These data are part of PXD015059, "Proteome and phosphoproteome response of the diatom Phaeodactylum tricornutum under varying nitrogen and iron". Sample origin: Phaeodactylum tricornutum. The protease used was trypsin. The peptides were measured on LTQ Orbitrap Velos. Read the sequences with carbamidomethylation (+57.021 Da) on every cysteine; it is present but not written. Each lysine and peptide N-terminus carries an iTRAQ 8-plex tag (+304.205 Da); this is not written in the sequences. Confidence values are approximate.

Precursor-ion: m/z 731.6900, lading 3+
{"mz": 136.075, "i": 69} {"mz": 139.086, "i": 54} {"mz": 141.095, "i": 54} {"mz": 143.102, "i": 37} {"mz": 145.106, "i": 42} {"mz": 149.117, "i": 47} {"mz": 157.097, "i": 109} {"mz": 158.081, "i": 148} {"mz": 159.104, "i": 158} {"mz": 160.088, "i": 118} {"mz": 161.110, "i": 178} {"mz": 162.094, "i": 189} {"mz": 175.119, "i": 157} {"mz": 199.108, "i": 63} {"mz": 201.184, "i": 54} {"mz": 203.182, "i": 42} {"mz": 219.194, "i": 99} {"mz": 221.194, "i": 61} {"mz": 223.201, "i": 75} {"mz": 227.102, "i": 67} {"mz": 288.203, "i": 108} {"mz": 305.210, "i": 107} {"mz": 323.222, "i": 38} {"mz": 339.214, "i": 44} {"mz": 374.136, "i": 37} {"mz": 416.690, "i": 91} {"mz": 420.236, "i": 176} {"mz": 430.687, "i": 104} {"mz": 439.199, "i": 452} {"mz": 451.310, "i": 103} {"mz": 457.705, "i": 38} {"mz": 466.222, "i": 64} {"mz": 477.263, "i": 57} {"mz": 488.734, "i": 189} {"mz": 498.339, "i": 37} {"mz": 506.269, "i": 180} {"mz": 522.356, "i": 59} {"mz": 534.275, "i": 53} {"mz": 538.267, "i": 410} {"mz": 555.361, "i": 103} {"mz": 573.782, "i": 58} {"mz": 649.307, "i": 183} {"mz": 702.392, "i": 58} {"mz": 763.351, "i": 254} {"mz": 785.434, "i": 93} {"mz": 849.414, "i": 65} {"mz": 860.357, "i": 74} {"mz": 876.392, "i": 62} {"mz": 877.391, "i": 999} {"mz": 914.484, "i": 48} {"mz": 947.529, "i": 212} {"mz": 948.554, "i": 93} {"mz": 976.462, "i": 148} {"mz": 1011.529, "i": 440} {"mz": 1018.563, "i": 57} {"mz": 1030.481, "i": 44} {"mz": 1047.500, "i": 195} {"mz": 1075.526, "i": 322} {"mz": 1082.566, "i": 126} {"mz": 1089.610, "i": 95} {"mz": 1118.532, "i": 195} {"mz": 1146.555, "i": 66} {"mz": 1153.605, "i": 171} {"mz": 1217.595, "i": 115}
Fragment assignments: {"b6": 877.391, "y9-CH4SO": 1011.529, "y9^2": 538.267, "y9": 1075.526, "b5": 763.351, "b8": 1047.500, "b9": 1118.532, "b4": 649.307, "y9-CH4SO^2": 506.269, "b1": 420.236, "y11-CH4SO": 1153.605, "y1": 175.119, "b7": 976.462, "y10-CH4SO": 1082.566, "y11": 1217.595, "y2": 288.203, "cleaved tag": 305.210, "y5": 555.361, "y7-CH4SO": 785.434, "b6-NH3": 860.357, "int. PE": 227.102, "y10": 1146.555, "int. PE-CO": 199.108, "y6": 702.392, "y10^2": 573.782, "b2": 477.263, "b3": 534.275, "b8-NH3": 1030.481, "y4": 498.339, "int. PEM[+15.9949]": 374.136}
Leading candidate: DGGDNNVAAPEM[+15.9949]M[+15.9949]GPILR, probability 99%
Modified residues: oxidation on M12 and oxidation on M13
Chemical formula: C83[13C]7H149N26[15N]O32S2
Precursor mass error: -1.2 ppm
Explained intensity: 60%
Taxon: Phaeodactylum tricornutum
Neutral mass: 2192.048 Da
Stretches of unproven order: P10-M12, P15-I16